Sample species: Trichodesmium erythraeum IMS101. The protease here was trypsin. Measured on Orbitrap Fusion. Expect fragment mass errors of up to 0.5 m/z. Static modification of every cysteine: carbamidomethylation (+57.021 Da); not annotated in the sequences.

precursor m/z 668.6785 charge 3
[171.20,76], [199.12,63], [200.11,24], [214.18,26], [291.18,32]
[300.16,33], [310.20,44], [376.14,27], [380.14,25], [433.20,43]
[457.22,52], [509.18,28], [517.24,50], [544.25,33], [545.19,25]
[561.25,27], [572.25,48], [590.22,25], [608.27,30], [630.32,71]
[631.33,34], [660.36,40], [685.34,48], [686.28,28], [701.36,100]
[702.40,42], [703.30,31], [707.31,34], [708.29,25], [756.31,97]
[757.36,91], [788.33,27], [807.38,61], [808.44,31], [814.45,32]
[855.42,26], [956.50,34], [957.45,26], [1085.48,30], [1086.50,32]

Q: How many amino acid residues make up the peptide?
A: Its length is 17 residues.

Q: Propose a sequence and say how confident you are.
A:
1. VVETYDVIETVALDFYK (0.99)

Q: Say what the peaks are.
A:
171.20	a2
199.12	b2
300.16	a3
310.20	y2
457.22	y3
572.25	y4
660.36	b12++
685.34	y5
686.28	y5 M+1
707.31	b6
756.31	y6
788.33	b7-H2O or y13++
855.42	y7
956.50	y8
957.45	y8 M+1
1085.48	y9